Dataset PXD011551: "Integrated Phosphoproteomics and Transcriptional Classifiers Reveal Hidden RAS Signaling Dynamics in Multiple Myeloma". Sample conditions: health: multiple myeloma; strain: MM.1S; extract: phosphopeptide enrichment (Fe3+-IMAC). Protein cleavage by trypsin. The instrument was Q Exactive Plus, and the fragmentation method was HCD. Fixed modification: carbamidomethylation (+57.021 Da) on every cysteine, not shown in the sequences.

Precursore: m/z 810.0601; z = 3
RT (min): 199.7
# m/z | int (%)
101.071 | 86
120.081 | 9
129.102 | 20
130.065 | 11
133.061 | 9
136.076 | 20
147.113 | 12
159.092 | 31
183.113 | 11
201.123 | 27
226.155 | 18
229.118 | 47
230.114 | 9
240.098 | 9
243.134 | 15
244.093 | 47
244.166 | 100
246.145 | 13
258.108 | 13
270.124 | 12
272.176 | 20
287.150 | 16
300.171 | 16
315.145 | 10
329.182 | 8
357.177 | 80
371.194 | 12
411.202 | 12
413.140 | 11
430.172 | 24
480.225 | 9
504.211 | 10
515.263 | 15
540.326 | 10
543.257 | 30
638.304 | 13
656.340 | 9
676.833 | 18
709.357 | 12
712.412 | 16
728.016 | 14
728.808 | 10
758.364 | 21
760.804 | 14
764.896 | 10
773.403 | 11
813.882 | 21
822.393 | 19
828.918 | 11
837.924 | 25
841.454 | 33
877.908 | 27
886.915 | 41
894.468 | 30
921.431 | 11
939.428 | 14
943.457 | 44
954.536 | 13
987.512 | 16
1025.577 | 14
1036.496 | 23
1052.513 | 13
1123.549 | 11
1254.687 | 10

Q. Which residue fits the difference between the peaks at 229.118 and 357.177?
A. The match is glutamine (Q): gap 128.059, residue mass 128.059.

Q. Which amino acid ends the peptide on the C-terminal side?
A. Residue: lysine (K).

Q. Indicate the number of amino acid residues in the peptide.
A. Length: 20 residues.

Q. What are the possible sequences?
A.
1. IDQWLEQYTQAIETAGRT[+79.9663]PK: high

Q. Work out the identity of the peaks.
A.
| m/z | ion |
|---|---|
| 244.166 | y2 |
| 101.071 | Q immonium |
| 357.177 | b3 |
| 229.118 | b2 |
| 244.093 | internal DQ |
| 943.457 | y16 2+ |
| 886.915 | y15 2+ |
| 841.454 | y8-H3PO4 |
| 159.092 | W immonium |
| 543.257 | b4 |
| 894.468 | y16-H3PO4 2+ |
| 877.908 | y15-H2O 2+ |
| 201.123 | a2 |
| 837.924 | y15-H3PO4 2+ |
| 430.172 | internal DQW |
| 1036.496 | y17 2+ |
| 758.364 | y13 2+ |
| 813.882 | y14-NH3 2+ |
| 272.176 | internal WL-CO |
| 136.076 | Y immonium |
| 129.102 | y1-H2O |
| 822.393 | y14 2+ |
| 226.155 | y2-H2O |
| 676.833 | y12 2+ |
| 300.171 | internal WL |
| 287.150 | internal QW-CO |
| 712.412 | y7-H3PO4 |
| 987.512 | y17-H3PO4 2+ |
| 243.134 | internal LE |
| 515.263 | a4 |
| 939.428 | y8 |
| 1025.577 | y10-H3PO4 |
| 638.304 | y5 |
| 258.108 | internal EQ |
| 1052.513 | y9 |
| 954.536 | y9-H3PO4 |
| 147.113 | y1 |
| 371.194 | internal LEQ |
| 1123.549 | y10 |
| 773.403 | y14-H3PO4 2+ |
| 315.145 | internal QW |
| 1254.687 | y12-H3PO4 |
| 540.326 | y5-H3PO4 |
| 656.340 | b5 |
| 240.098 | internal EQ-H2O |
| 230.114 | internal TQ |
| 329.182 | a3 |